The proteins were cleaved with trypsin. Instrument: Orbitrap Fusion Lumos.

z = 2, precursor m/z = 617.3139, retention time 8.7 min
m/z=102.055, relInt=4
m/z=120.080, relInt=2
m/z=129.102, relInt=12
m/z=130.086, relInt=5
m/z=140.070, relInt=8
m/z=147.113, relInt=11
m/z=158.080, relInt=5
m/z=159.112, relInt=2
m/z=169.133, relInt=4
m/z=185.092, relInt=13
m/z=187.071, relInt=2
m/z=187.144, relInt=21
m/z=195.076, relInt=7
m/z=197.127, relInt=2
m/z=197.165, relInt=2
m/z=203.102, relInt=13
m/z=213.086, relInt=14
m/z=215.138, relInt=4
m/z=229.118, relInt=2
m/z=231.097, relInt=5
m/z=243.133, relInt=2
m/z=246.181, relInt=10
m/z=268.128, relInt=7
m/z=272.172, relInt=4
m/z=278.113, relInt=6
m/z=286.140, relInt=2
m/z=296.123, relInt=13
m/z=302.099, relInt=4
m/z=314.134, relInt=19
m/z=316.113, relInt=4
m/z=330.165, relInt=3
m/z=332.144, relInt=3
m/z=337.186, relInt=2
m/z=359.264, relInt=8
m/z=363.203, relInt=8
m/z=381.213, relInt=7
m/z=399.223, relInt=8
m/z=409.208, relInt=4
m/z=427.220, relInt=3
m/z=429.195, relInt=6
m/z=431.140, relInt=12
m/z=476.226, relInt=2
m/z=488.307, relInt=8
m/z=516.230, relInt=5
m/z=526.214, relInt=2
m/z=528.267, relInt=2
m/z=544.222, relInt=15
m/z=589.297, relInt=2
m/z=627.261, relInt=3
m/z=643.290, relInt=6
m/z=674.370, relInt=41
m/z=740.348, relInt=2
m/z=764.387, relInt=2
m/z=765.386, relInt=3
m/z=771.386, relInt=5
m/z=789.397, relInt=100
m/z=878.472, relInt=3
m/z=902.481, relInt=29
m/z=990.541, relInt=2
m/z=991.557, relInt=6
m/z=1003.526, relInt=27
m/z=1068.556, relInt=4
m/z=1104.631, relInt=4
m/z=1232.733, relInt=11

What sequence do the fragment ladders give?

The precursor appears at m/z 617.3139 with charge 2+; its neutral mass is 1232.613 Da.

y series, read from the C-terminus, starting from water plus a proton (19.018):
y1 147.113: +128.095 = K
y2 246.181: +99.068 = V
y3 359.264: +113.083 = L/I
y4 488.307: +129.043 = E
y? 674.370: +186.063 = a gap consistent with W, or A + D, or E + G
y? 789.397: +115.027 = D
y? 902.481: +113.084 = L/I
y? 1003.526: +101.045 = T
Final y -> MH+: 230.09 = a gap consistent with E + T, or M + V

b series from the N-terminal end, starting value H+ (1.007):
b2 231.097: +230.090 = a gap consistent with E + T, or M + V
b3 332.144: +101.047 = T

Result: (230.090 Da)TLD(186.063 Da)ELVK, incomplete where a mass is shown. Leu and Ile weigh the same, so both are written L.

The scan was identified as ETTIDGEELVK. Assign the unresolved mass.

The gap of 230.090 is ET, calculated 230.090.
The gap of 186.063 is GE, calculated 186.064.
Peptide mass: 1232.614 Da (calculated).

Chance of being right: 99%
Marked peaks: y1 +K 147.113 | y2 +V 246.181 | y3 +L 359.264 | y4 +E 488.307 | y6 +GE 674.370 | y7 +D 789.397 | y8 +I 902.481 | y9 +T 1003.526 | b2 +ET 231.097 | b3 +T 332.144 | y1-H2O 129.102 | y1-NH3 130.086 | y7-H2O 771.386 | b2-H2O 213.086 | b3-H2O 314.134 | b4-H2O 427.220 | a1 102.055 | a2 203.102 | GE internal 187.071 | TI-CO internal 187.144 | TI-H2O internal 197.127 | TI internal 215.138 | ID internal 229.118 | EL internal 243.133 | IDG internal 286.140 | DGE internal 302.099 | GEE internal 316.113 | TID internal 330.165 | GEEL internal 429.195 | DGEE internal 431.140